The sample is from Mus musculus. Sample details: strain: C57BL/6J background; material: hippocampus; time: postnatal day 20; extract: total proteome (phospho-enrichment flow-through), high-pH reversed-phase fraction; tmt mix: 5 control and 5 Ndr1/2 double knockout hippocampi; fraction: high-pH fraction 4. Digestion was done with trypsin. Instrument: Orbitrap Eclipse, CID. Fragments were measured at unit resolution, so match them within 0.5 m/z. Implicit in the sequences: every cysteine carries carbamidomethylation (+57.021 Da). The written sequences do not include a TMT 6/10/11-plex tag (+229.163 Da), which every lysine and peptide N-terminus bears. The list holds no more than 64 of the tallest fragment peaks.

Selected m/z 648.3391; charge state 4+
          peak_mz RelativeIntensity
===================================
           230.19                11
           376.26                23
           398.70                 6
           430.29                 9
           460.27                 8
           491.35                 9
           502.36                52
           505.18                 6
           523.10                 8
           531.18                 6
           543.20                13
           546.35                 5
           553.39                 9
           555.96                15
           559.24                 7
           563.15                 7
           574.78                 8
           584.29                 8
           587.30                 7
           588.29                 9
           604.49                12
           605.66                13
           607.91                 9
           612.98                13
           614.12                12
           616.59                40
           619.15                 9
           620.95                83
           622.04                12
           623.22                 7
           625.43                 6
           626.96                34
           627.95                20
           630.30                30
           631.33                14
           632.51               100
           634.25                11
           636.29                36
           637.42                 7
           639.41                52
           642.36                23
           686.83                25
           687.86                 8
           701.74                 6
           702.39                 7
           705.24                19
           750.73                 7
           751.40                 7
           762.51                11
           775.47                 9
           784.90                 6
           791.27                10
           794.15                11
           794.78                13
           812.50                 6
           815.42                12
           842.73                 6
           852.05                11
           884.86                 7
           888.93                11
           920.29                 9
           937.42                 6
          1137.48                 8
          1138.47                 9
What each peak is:
376.26	y4
505.18	y5
636.29	y6
559.24	y11 2+
794.78	y15 2+
852.05	y16 2+
1137.48	y19 2+
531.18	b3
502.36	b5 2+
637.42	y6 iso1
Peptide call: SVDKDPM[Oxidation]LLSGTHVMEGSGR, 0.50; else SVDKDPMLLSGTHVM[Oxidation]EGSGR, 0.35
Protein: Plasma membrane calcium-transporting ATPase 2 (Atp2b2, Q9R0K7)
Protein's organism: Mus musculus
Measured neutral mass: 2589.327 Da